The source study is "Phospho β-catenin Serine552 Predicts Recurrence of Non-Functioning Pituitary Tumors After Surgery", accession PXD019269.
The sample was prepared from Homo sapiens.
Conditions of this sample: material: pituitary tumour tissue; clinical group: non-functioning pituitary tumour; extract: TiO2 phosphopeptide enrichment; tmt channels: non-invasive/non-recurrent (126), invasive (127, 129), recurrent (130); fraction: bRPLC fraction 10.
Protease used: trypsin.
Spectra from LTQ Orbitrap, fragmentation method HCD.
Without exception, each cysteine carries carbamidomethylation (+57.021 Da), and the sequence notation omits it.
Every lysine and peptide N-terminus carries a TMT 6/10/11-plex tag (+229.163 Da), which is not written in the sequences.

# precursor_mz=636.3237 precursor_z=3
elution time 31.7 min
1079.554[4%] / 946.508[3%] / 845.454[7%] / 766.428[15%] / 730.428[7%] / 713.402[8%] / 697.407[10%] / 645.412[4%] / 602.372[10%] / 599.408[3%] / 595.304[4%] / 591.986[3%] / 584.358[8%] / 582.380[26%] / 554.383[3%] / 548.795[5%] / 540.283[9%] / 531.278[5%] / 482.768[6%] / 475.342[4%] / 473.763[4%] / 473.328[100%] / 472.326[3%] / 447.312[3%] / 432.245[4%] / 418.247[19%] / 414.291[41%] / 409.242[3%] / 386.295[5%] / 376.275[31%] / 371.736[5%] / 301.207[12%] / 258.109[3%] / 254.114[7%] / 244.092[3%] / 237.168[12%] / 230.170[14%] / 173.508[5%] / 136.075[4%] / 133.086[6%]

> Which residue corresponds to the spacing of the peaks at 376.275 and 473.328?
A residue mass of 97.053, that of proline (P), matches the observed gap of 97.053.

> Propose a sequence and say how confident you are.
1. AIPADS[Phospho]PTDQEPK | confident, 99%

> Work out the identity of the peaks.
230.170 -> intact tag, 237.168 -> y2^2+, 244.092 -> int. DQ, 258.109 -> int. QE, 301.207 -> b1, 376.275 -> y1, 386.295 -> a2, 414.291 -> b2, 473.328 -> y2, 554.383 -> a4, 582.380 -> b4, 584.358 -> y3-H2O, 602.372 -> y3, 697.407 -> b5, 713.402 -> y4-NH3, 730.428 -> y4, 766.428 -> b6-H3PO4, 845.454 -> y5, 946.508 -> y6, 1079.554 -> b9-H3PO4